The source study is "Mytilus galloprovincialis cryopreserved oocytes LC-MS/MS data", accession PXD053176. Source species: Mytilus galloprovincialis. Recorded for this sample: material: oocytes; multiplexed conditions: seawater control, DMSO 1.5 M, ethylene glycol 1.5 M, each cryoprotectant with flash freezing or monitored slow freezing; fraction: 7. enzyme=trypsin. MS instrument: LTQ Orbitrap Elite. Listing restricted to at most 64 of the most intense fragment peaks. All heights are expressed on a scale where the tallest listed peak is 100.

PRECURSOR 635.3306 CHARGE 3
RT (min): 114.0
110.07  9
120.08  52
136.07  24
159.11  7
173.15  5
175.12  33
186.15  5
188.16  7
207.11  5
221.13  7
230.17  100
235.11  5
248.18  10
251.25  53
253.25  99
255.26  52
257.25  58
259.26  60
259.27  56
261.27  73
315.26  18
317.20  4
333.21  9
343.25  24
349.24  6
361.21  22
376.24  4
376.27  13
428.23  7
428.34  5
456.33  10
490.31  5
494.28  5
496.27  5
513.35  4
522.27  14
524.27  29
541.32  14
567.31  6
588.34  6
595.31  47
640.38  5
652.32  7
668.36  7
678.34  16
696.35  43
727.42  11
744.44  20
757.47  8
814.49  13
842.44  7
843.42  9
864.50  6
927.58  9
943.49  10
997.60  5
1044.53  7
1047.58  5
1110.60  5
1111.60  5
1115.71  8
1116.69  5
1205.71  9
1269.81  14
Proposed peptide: (tmt)-MYATFTTDSVLNRR
Reliability: 99%
Theoretical neutral mass: 1902.9825 Da
Intensity explained: 40%
Cleavages seen: 7 of 13
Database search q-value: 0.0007
From protein: CSMD (MGAL_10B076815, A0A8B6GEX6)
Position in protein: 507-520
Protein's organism: Mytilus galloprovincialis
Observed mass: 1902.970 Da
Order not shown by the fragments: T6-D8, S9-R13
Explained peaks: 175.12 (y1), 744.44 (y6), 361.21 (b1), 524.27 (b2), 595.31 (b3), 696.35 (b4), 843.42 (b5), 428.23 (y3-NH3), 541.32 (y4-NH3), 640.38 (y5-NH3), 727.42 (y6-NH3), 842.44 (y7-NH3), 943.49 (y8-NH3), 1044.53 (y9-NH3), 678.34 (b4-H2O), 333.21 (a1), 496.27 (a2), 567.31 (a3), 668.36 (a4), 120.08 (imm. F), 136.07 (imm. Y), 230.17 (cleaved tag)